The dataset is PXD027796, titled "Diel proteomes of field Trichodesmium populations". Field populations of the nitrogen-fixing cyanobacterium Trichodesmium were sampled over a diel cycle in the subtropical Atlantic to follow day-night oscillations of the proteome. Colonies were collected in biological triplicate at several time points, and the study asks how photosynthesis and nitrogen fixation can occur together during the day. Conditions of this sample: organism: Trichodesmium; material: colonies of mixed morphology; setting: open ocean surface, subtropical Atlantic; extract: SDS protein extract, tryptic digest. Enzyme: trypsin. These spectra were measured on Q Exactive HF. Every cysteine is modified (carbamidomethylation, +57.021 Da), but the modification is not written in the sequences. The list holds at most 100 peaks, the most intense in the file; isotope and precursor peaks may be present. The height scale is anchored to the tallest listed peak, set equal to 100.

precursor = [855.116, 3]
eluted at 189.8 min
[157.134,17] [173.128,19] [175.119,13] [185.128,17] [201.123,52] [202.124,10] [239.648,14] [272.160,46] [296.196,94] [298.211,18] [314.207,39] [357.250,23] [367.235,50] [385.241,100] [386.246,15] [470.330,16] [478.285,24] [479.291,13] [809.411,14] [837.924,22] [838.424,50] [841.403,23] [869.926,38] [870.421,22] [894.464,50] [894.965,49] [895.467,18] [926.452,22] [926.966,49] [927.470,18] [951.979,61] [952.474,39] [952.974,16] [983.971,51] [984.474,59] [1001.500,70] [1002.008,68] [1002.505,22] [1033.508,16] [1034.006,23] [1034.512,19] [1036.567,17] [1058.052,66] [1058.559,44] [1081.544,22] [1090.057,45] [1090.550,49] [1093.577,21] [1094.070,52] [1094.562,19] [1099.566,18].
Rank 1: LSLAIVDIGHQTTDFLM[Oxidation]VDRFR, 99%
PTMs: oxidation on M17 | Intensity explained: 77% | Cleavages seen: 11 of 21 | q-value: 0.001 | Measured neutral mass: 2562.326 Da | Order taken from the database: L1-S2, H10-D14, F15-D19, R20-F21
Marked peaks: int(LA-CO) at 157.134 | a2 at 173.128 | y1 at 175.119 | int(LA) at 185.128 | b2 at 201.123 | y3++ at 239.648 | int(SLA) at 272.160 | b3-H2O at 296.196 | int(LAI) at 298.211 | b3 at 314.207 | a4 at 357.250 | b4-H2O at 367.235 | b4 at 385.241 | b4 iso1 at 386.246 | y3 at 478.285 | y3 iso1 at 479.291 | y13-CH4SO++ at 809.411 | y14-CH4SO++ at 837.924 | y13++ at 841.403 | y14++ at 869.926 | y14++ iso1 at 870.421 | y15-CH4SO++ at 894.464 | y15-CH4SO++ iso1 at 894.965 | y15-CH4SO++ iso2 at 895.467 | y15++ at 926.452 | y16-CH4SO++ at 951.979 | y16-CH4SO++ iso1 at 952.474 | y16-CH4SO++ iso2 at 952.974 | y16++ at 983.971 | y16++ iso1 at 984.474 | y17++ at 1033.508 | y17++ iso1 at 1034.006 | y17++ iso2 at 1034.512 | y18-CH4SO++ at 1058.052 | y18-CH4SO++ iso1 at 1058.559 | y8-H2O at 1081.544 | y18++ at 1090.057 | y18++ iso1 at 1090.550 | y8 at 1099.566